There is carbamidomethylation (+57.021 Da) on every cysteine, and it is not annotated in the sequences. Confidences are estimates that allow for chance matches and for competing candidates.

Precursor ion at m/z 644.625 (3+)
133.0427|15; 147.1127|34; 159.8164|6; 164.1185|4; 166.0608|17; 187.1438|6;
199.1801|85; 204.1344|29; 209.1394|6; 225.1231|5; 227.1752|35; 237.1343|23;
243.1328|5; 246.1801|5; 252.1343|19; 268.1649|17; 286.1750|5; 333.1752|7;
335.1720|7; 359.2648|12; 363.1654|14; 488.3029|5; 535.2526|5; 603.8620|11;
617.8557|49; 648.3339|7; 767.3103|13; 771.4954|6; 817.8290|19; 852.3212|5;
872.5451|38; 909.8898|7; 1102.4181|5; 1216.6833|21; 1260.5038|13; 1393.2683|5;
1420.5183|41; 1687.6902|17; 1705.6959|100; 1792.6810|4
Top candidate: LLATLCSAEVCQCAEGK with a sodium ion in place of a proton (+21.982 Da); the site is not settled (fairly high, 90%)
Neutral mass: 1930.853 Da
What each peak is: y1 147.11; y2 204.13; y3 333.18; y7 852.32; y9 1102.42; y11 1260.50; y12 1420.52; y13^2+ 767.31; y14^2+ 817.83; y15 1705.70; y16^2+ 909.89; b2 227.18; y15-H2O 1687.69; a2 199.18; internal LAT-H2O 268.16; internal LAT 286.18; Imm-C(cam) 133.04

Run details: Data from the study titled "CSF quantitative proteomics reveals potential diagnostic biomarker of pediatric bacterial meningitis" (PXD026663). This sample is of Homo sapiens origin. Experimental condition: material: cerebrospinal fluid. Proteins were digested with trypsin. Mass spectrometer used: Q Exactive. Where isotope peaks gave a fragment's charge, it was converted to its singly charged m/z.